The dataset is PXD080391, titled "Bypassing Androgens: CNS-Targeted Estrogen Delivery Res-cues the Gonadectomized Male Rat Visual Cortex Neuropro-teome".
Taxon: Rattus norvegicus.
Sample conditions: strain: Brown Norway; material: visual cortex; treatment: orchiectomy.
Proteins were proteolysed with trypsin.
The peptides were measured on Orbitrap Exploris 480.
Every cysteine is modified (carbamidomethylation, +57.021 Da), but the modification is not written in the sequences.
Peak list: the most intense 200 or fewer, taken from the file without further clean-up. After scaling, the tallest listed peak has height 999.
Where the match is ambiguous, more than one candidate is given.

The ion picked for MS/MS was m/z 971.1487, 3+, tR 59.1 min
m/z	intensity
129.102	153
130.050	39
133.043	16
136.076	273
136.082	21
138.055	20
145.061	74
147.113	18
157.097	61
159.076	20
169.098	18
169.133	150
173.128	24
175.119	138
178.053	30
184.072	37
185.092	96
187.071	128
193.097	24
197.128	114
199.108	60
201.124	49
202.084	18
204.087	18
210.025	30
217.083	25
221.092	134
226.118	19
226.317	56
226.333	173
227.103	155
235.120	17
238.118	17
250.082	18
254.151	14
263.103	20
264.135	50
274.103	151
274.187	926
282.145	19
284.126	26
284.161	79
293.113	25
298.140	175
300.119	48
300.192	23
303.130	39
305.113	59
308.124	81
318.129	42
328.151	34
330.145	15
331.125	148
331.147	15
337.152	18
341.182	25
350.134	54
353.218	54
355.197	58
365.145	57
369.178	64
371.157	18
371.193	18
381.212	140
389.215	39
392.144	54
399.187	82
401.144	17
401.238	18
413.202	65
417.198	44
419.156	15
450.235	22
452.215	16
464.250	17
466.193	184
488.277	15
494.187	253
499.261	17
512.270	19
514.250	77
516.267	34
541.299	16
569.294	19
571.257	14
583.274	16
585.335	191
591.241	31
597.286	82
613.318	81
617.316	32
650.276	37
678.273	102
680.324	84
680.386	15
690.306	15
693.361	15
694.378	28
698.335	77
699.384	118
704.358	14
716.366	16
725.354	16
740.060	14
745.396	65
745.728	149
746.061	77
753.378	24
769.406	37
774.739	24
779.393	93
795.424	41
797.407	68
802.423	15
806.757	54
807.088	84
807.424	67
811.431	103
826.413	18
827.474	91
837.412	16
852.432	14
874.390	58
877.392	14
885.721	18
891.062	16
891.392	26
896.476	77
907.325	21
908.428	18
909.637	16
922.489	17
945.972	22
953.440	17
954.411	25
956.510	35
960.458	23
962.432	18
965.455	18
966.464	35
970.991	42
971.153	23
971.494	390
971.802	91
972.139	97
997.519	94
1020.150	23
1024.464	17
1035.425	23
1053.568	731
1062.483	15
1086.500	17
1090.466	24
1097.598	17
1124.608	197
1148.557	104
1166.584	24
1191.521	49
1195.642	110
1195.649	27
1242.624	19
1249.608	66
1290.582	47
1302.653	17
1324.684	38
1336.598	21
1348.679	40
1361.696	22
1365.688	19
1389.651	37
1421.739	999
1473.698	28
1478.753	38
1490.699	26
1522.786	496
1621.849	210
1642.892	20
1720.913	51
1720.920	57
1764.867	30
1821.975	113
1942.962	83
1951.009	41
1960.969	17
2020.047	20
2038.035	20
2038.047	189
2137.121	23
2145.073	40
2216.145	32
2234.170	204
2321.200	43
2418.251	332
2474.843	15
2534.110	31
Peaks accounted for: imm. Y = 136.076, int(GS) = 145.061, int(PS-CO) = 157.097, int(GE-CO) = 159.076, int(AP) = 169.098, int(PV-CO) = 169.133, int(TV-CO) = 173.128, y1 = 175.119, int(GSG-H2O) = 184.072, int(PS) = 185.092, int(GE) = 187.071, a2 = 193.097, int(PV) = 197.128, int(TP) = 199.108, int(TV) = 201.124, int(GSG) = 202.084, int(SE) = 217.083, b2 = 221.092, int(EP) = 227.103, int(PSP-H2O) = 264.135, int(SGE) = 274.103, y2 = 274.187, int(PSP) = 282.145, int(GEP) = 284.126, int(SPV) = 284.161, int(PEA) = 298.140, int(SET-H2O) = 300.119, int(TVV) = 300.192, b3 = 308.124, int(SET) = 318.129, int(TPE) = 328.151, int(GSGE) = 331.125, a4 = 337.152, int(PEK) = 355.197, b4 = 365.145, int(PEAA) = 369.178, int(SGEP) = 371.157, int(SPVS) = 371.193, int(PSPV) = 381.212, y3 = 389.215, int(TPEA) = 399.187, int(TVVT) = 401.238, int(PVSE) = 413.202, int(VSET) = 417.198, a5 = 466.193, b5 = 494.187, int(PVSET) = 514.250, y5 = 585.335, b6 = 591.241, int(PSPVSE) = 597.286, int(PVSETV) = 613.318, a7 = 650.276, b7 = 678.273, y6 = 699.384, y14-NH3²⁺ = 753.378, y15-H2O²⁺ = 802.423, y15²⁺ = 811.431, y7 = 827.474, b9 = 874.390, y8 = 956.510, parent³⁺ = 971.153, y9 = 1053.568, b11 = 1090.466, y10 = 1124.608, b12 = 1191.521, y11 = 1195.642, b13 = 1290.582, y25²⁺ = 1302.653, y12 = 1324.684, y27-H2O²⁺ = 1365.688, b14 = 1389.651, y13 = 1421.739, b15 = 1490.699, y14 = 1522.786, y15 = 1621.849, y16 = 1720.920, y17 = 1821.975, y18 = 1951.009, y19-H2O = 2020.047, y19 = 2038.047, y20 = 2137.121, y21-H2O = 2216.145, y21 = 2234.170, y22 = 2321.200, y23 = 2418.251
Sequence: YGSGEPSPVSETVVTPEAAPEKNPVDVR [99%]
Theoretical neutral mass: 2910.4247 Da | Error: -0.1 ppm | Share of listed intensity explained: 69% | Cleavages seen: 25 of 27 | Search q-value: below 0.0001 | Observed mass: 2910.424 Da | Order taken from the database: Y1-G2, P24-V25